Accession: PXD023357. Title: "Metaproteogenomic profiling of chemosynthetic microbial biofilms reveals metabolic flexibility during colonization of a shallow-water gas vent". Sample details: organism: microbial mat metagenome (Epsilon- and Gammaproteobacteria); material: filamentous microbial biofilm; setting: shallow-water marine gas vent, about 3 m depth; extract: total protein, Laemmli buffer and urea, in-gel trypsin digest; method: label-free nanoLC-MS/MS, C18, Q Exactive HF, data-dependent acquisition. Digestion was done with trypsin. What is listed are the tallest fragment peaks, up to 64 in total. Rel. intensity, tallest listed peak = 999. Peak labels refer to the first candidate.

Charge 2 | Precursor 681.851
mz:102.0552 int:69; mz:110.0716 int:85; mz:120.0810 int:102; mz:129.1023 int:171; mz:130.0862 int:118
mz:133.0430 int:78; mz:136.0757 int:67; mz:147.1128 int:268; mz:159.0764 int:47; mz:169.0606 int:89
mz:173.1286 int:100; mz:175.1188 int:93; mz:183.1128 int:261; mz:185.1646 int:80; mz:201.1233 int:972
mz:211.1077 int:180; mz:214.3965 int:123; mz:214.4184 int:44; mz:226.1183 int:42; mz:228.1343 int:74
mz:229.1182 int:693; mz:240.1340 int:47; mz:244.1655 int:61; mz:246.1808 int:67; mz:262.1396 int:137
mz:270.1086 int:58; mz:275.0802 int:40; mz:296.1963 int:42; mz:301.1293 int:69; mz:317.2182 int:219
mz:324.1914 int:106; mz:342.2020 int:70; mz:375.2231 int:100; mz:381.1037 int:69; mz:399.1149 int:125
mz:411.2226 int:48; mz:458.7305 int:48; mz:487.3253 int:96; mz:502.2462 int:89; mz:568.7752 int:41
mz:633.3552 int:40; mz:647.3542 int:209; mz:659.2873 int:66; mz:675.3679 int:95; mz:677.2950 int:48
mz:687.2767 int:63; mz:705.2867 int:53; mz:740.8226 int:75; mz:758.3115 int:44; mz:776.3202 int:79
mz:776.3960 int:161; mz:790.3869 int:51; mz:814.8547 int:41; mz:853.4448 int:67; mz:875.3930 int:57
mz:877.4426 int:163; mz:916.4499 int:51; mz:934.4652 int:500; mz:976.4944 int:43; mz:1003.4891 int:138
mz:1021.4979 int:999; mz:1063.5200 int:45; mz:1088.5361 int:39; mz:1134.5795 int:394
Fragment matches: 102.0552 [a1], 129.1023 [y1-H2O], 130.0862 [y1-NH3], 133.0430 [immonium C(cam)], 147.1128 [y1], 159.0764 [internal GT], 201.1233 [a2], 211.1077 [b2-H2O], 229.1182 [b2], 246.1808 [y2], 317.2182 [y3], 324.1914 [b3-H2O], 342.2020 [b3], 411.2226 [b4-H2O], 458.7305 [y9-H2O++], 487.3253 [y5], 502.2462 [y10-H2O++], 647.3542 [y6], 776.3960 [y7], 877.4426 [y8], 916.4499 [y9-H2O], 934.4652 [y9], 1003.4891 [y10-H2O], 1021.4979 [y10], 1134.5795 [y11]
Shortlist:
1. EVLSGTEC(+57.02)GIAVK (medium)
Observed mass: 1361.687 Da